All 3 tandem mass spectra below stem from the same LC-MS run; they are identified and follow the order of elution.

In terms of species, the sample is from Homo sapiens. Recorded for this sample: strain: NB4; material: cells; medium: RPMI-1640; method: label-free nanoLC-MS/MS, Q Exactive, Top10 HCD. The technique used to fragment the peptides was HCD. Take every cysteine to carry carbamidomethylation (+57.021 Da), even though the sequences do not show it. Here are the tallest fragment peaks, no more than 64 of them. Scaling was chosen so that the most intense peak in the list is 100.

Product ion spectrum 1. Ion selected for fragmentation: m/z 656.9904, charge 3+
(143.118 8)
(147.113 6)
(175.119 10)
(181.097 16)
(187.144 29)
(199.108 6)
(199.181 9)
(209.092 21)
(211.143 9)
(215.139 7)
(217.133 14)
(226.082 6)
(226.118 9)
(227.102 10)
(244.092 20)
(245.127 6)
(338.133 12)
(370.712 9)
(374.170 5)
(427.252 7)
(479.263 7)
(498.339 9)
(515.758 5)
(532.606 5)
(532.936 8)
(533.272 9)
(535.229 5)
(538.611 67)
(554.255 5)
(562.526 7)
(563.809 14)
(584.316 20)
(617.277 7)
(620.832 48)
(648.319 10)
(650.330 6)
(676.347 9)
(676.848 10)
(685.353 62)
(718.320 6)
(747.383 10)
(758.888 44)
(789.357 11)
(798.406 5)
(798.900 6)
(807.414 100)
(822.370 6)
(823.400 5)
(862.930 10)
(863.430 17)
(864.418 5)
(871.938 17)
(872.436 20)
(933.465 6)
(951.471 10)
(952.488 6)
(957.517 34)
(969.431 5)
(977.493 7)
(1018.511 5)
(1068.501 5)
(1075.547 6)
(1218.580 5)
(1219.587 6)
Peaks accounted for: 175.119 is y1 +R, 584.316 is y6, 370.712 is y7^2 +R, 427.252 is y8^2 +L, 563.809 is y10^2 +CL, 620.832 is y11^2 +N, 685.353 is y12^2 +E, 758.888 is y13^2 +F, 807.414 is y14^2 +P, 538.611 is y14^3, 871.938 is y15^2 +E, 227.102 is b2 +EP, 676.347 is y12-18^2, 798.406 is y14-18^2, 798.900 is y14-17^2, 862.930 is y15-18^2, 863.430 is y15-17^2, 209.092 is b2-18, 338.133 is b3-18, 199.108 is a2, 217.133 is int PF-28, 226.082 is int EN-18, 244.092 is int EN, 245.127 is int PF, 374.170 is int EPF, 676.848 is y12-18^2 iso1, 872.436 is y15^2 iso1
ID: EPEPFENCLLRPGSPAR
P(correct): 0.99
Other contenders: -
Precursor mass error: -1.5 ppm | Backbone bonds with an ion: 10 of 16 | Protein match: Glutathione synthetase (GSS, P48637) | Observed mass: 1967.949 Da | Residues the ladder does not order: E1-P2, C8-L9, P12-A16

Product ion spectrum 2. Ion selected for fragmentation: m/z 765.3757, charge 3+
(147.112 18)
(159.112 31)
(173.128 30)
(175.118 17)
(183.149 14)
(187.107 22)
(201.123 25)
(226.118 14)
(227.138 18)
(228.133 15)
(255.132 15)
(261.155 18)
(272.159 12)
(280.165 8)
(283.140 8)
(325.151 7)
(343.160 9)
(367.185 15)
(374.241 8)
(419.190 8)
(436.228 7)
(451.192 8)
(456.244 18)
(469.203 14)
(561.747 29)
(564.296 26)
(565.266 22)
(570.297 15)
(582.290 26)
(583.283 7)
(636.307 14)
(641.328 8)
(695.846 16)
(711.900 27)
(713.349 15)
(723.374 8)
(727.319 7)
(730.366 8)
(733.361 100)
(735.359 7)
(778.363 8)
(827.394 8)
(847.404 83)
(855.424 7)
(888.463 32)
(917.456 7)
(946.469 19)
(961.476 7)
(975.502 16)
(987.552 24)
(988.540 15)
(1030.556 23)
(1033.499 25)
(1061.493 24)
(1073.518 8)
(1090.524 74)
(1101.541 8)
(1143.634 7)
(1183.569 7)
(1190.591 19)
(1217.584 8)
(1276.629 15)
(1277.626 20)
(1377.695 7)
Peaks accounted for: 175.118 is y1 +R, 436.228 is y3 +NF, 565.266 is y4 +E, 283.140 is y4^2, 636.307 is y5 +A, 733.361 is y6 +P, 367.185 is y6^2, 847.404 is y7 +N, 946.469 is y8 +V, 1033.499 is y9 +S, 1090.524 is y10 +G, 1276.629 is y12 +SV, 187.107 is b2 +SV, 917.456 is b10, 730.366 is y14-17^2, 343.160 is b4-18, 456.244 is b5-18, 713.349 is b8-18, 159.112 is a2, 173.128 is int SL-28, 201.123 is int SL, 272.159 is int SLA, 1277.626 is y12 iso1
ID: SVSSLAEGSVTSVGSVNPAENFR
P(correct): 0.90
Other contenders: -
Precursor mass error: -5.8 ppm | Backbone bonds with an ion: 12 of 22 | Protein match: X-ray repair cross-complementing protein 5 (XRCC5, P13010) | Observed mass: 2293.105 Da | Residues the ladder does not order: S1-V2, S3-V10, S12-V13, N21-F22

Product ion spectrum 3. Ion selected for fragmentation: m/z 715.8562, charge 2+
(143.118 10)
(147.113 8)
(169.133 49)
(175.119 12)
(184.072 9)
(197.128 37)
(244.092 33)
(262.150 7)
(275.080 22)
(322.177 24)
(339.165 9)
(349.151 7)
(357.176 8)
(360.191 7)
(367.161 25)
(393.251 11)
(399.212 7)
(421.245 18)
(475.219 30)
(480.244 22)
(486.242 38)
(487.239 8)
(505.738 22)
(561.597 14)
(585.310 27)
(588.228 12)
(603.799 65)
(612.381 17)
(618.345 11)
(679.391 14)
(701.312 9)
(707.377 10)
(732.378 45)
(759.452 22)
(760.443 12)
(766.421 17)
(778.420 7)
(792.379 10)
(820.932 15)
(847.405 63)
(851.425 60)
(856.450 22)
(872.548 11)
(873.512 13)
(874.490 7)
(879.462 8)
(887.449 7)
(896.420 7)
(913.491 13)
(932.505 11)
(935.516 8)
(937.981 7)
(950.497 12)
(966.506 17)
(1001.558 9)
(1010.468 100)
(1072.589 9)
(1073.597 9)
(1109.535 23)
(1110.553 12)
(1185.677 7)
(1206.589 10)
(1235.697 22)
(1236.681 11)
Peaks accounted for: 175.119 is y1 +R, 262.150 is y2 +S, 399.212 is y3 +H, 486.242 is y4 +S, 585.310 is y5 +V, 732.378 is y6 +F, 847.405 is y7 +D, 1010.468 is y8 +Y, 505.738 is y8^2, 1109.535 is y9 +V, 1206.589 is y10 +P, 603.799 is y10^2, 322.177 is b3 +[Gln->pyro-Glu]-QIP, 421.245 is b4 +V, 197.128 is a2, 393.251 is a4, 360.191 is int PVY, 475.219 is int PVYD
ID: [Gln->pyro-Glu]-QIPVYDFVSHSR
P(correct): 0.99
Other contenders: -
Precursor mass error: -0.8 ppm | Backbone bonds with an ion: 10 of 11 | Protein match: Uridine-cytidine kinase 2 (UCK2, Q9BZX2) | Observed mass: 1429.698 Da | Residues the ladder does not order: Q1-I2